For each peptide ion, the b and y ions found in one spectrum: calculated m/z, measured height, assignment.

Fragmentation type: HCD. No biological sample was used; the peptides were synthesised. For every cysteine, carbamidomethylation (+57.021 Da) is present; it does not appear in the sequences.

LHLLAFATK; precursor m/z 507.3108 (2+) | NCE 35
147.113 (28) "y(1)" | 248.160 (15) "y(2)" | 251.150 (100) "b(2)" | 319.198 (11) "y(3)"
364.234 (24) "b(3)" | 450.769 (51) "y(8)++" | 466.266 (9) "y(4)" | 537.303 (13) "y(5)"
548.355 (5) "b(5)" | 650.387 (25) "y(6)" | 695.424 (5) "b(6)" | 763.471 (43) "y(7)"

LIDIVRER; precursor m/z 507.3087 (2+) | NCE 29
175.119 (33) "y(1)" | 227.175 (15) "b(2)" | 280.169 (1) "y(4)++" | 304.162 (5) "y(2)"
336.711 (100) "y(5)++" | 342.202 (16) "b(3)" | 394.225 (20) "y(6)++" | 450.767 (18) "y(7)++"
455.286 (1) "b(4)" | 460.263 (2) "y(3)" | 559.331 (5) "y(4)" | 672.415 (4) "y(5)"
710.456 (4) "b(6)" | 787.442 (25) "y(6)" | 839.499 (23) "b(7)" | 900.526 (2) "y(7)"

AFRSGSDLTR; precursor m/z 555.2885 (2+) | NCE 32
175.119 (34) "y(1)" | 219.113 (10) "b(2)" | 276.167 (3) "y(2)" | 361.167 (2) "b(7)++"
375.214 (12) "b(3)" | 389.251 (71) "y(3)" | 446.236 (2) "y(8)++" | 468.233 (5) "b(9)++"
519.770 (2) "y(9)++" | 591.310 (3) "y(5)" | 648.331 (13) "y(6)" | 721.326 (100) "b(7)"
735.363 (56) "y(7)" | 834.410 (22) "b(8)" | 891.464 (10) "y(8)" | 935.458 (17) "b(9)"

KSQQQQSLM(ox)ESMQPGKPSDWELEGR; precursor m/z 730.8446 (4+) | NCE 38
175.119 (18) "y(1)" | 181.095 (3) "y(3)++" | 216.134 (6) "b(2)" | 232.140 (29) "y(2)"
300.659 (4) "b(5)++" | 344.193 (5) "b(3)" | 361.183 (11) "y(3)" | 364.688 (3) "b(6)++"
395.198 (3) "y(6)++" | 408.204 (7) "b(7)++" | 472.251 (10) "b(4)" | 474.267 (18) "y(4)"
544.754 (5) "y(9)++" | 600.310 (10) "b(5)" | 603.310 (13) "y(5)" | 608.801 (5) "y(10)++"
685.839 (18) "y(12)++" | 711.330 (4) "b(19)+++" | 728.369 (9) "b(6)" | 789.389 (48) "y(6)"
815.388 (13) "y(14)++" | 815.401 (13) "b(7)" | 904.416 (6) "y(7)" | 928.485 (15) "b(8)"
991.448 (14) "y(8)" | 996.943 (4) "y(17)++" | 1088.501 (100) "y(9)" | 1273.617 (7) "y(11)"
1370.670 (32) "y(12)"

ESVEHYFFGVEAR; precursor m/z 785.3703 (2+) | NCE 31
175.119 (12) "y(1)" | 217.082 (8) "b(2)" | 246.156 (33) "y(2)" | 316.150 (5) "b(3)"
375.199 (7) "y(3)" | 445.193 (3) "b(4)" | 474.267 (3) "y(4)" | 531.289 (22) "y(5)"
563.277 (39) "y(9)++" | 582.252 (25) "b(5)" | 627.799 (9) "y(10)++" | 677.333 (10) "y(11)++"
678.357 (35) "y(6)" | 720.849 (10) "y(12)++" | 745.315 (15) "b(6)" | 825.425 (82) "y(7)"
892.384 (7) "b(7)" | 988.489 (100) "y(8)" | 1039.452 (4) "b(8)" | 1096.473 (4) "b(9)"
1125.548 (48) "y(9)" | 1195.542 (3) "b(10)" | 1254.590 (20) "y(10)" | 1324.584 (2) "b(11)"
1353.659 (2) "y(11)"